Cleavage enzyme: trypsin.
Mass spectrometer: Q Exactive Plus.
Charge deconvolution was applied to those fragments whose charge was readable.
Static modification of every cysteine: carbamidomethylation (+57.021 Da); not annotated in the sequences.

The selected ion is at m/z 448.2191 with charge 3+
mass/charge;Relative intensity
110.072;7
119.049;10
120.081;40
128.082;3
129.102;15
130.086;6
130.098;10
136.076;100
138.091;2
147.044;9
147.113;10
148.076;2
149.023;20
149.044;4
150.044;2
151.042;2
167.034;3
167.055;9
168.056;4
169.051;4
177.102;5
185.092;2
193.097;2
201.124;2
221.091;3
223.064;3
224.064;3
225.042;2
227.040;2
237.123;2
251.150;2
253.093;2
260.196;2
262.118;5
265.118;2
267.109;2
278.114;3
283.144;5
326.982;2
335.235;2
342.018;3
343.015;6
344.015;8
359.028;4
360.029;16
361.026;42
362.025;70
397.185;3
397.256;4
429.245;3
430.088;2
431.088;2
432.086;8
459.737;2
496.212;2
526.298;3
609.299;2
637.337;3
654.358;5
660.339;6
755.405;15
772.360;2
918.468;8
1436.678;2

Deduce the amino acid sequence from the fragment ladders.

The precursor at m/z 448.2191, charge 3+, has a neutral mass of 1341.635 Da.

With water plus a proton (19.018) as the starting point, the y ladder from the C-terminus reads:
y1 147.113: +128.095 = K
y2 260.196: +113.083 = L/I
y3 397.256: +137.060 = H
y4 526.298: +129.042 = E
y5 654.358: +128.060 = Q
y6 755.405: +101.047 = T
y7 918.468: +163.063 = Y
From: last y ion; to: whole peptide (MH+); difference: 424.17 = residues not identified by this step

b-ion series, N-terminus onward, starting at 1.007 (a proton):
b2 221.091: +220.084 = maybe G + Y; order not shown
b3 278.114: +57.023 = G

Between the cleavages of b 278.114 and y 918.468, by the precursor mass: 147.07 = F

These singly charged ions give only part of the sequence: [gap 220.084]GFYTQEHLK. I and L are not distinguished.

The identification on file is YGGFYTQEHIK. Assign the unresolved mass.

- YG: calculated 220.085, observed 220.084
Its calculated mass is 1341.635 Da, and the precursor gives 1341.635.

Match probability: 0.99
Labelled peaks: y1 147.11, y2 260.20, y3 397.26, y4 526.30, y5 654.36, y6 755.41, y7 918.47, y7^2+ 459.74, b2 221.09, b3 278.11, y1-H2O 129.10, y1-NH3 130.09, a2 193.10, int(GGF) 262.12, int(TQEH) 496.21, imm(H) 110.07, imm(F) 120.08, imm(Y) 136.08